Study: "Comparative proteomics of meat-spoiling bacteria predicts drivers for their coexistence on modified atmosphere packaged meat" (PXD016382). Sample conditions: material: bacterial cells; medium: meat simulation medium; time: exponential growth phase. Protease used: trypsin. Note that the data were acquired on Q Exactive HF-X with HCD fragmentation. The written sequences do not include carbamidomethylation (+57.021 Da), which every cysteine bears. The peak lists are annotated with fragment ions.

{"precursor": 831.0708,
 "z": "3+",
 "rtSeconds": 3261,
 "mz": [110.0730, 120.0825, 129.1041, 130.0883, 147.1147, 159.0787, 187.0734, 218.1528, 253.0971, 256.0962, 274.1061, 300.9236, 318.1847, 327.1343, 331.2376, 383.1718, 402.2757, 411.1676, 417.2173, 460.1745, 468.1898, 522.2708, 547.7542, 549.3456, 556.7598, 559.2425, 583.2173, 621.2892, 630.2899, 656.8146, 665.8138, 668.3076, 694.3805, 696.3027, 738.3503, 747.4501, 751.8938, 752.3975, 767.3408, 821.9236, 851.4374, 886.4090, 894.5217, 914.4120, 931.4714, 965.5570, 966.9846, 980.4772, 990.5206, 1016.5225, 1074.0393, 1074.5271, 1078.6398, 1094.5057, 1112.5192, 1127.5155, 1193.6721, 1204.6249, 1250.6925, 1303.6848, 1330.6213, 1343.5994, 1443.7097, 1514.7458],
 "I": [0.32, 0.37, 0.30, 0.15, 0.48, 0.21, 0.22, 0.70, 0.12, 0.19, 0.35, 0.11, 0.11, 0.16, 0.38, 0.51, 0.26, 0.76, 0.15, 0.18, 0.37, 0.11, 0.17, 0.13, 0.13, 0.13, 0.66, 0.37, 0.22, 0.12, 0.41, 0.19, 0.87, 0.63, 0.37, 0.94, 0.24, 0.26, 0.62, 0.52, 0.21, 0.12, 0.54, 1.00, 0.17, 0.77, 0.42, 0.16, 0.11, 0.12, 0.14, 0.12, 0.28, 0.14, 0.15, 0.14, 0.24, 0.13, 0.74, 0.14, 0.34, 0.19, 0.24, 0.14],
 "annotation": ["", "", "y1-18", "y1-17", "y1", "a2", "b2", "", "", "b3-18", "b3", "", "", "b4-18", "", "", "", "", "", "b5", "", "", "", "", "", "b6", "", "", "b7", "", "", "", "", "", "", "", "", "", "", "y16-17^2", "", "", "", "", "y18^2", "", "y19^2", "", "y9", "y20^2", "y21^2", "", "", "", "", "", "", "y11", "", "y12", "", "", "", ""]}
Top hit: DASADVADSAADVVDVATDKGEEIK
Match confidence: 90%
Modifications: none
Chemical formula: C102H167N27O45
Calculated mass: 2490.1609 Da
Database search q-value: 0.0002
Protein's organism: Carnobacterium maltaromaticum
Neutral mass: 2490.191 Da
Order taken from the database: D1-A2, D8-V13, D15-V16, A17-I24
Apparently also in the isolation window: FGISEM[Oxidation]EITDEAFR/2 at m/z 830.89, with b3 = 318.1847; y4 = 522.2708; y6 = 738.3503; y7 = 851.4374; y8 = 980.4772; y9 = 1127.5155; y11 = 1343.5994